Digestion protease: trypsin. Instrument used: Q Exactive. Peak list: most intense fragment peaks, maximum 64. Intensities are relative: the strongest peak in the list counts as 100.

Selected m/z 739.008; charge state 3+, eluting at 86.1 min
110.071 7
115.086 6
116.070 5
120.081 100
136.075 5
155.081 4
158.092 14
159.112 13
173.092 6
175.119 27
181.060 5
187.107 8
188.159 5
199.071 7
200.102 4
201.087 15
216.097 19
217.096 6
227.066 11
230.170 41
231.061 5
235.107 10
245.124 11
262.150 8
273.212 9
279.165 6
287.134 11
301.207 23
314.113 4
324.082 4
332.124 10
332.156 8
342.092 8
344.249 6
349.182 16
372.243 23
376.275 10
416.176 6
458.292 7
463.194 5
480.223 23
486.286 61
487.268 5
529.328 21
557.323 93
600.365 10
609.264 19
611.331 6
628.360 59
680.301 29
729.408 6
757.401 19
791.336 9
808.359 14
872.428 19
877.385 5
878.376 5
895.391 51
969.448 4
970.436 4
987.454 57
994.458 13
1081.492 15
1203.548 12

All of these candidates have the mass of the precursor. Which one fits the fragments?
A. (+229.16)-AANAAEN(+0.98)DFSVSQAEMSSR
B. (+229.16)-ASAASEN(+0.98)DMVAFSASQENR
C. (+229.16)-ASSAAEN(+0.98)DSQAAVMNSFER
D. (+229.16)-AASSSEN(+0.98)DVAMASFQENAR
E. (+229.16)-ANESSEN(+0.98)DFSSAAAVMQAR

Result: A, (+229.16)-AANAAEN(+0.98)DFSVSQAEMSSR. How many b and y ions match? 18 for A, 2 for B, 2 for C, 4 for D and 2 for E.

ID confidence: confident
Interpreted peaks: 120.081 (immonium F), 158.092 (y1-NH3), 159.112 (internal SV-CO), 173.092 (internal AE-CO), 175.119 (y1), 187.107 (internal SV), 200.102 (internal QA), 201.087 (internal AE), 216.097 (internal SQ), 217.096 (internal FS-H2O), 230.170 (cleaved tag), 231.061 (internal N(+0.98)D), 235.107 (internal FS), 245.124 (y2-NH3), 262.150 (y2), 273.212 (a1), 287.134 (internal SQA), 301.207 (b1), 314.113 (internal AEM-H2O), 332.124 (internal AEM), 332.156 (y3-NH3), 344.249 (a2), 349.182 (y3), 372.243 (b2), 416.176 (internal SQAE), 458.292 (a3), 463.194 (y4-NH3), 480.223 (y4), 486.286 (b3), 529.328 (a4), 557.323 (b4), 600.365 (a5), 609.264 (y5), 611.331 (b5-NH3), 628.360 (b5), 680.301 (y6), 729.408 (a6), 757.401 (b6), 791.336 (y7-NH3), 808.359 (y7), 872.428 (b7), 877.385 (y8-H2O), 895.391 (y8), 969.448 (b8-H2O), 970.436 (b8-NH3), 987.454 (b8), 994.458 (y9), 1081.492 (y10), 1203.548 (b10-H2O)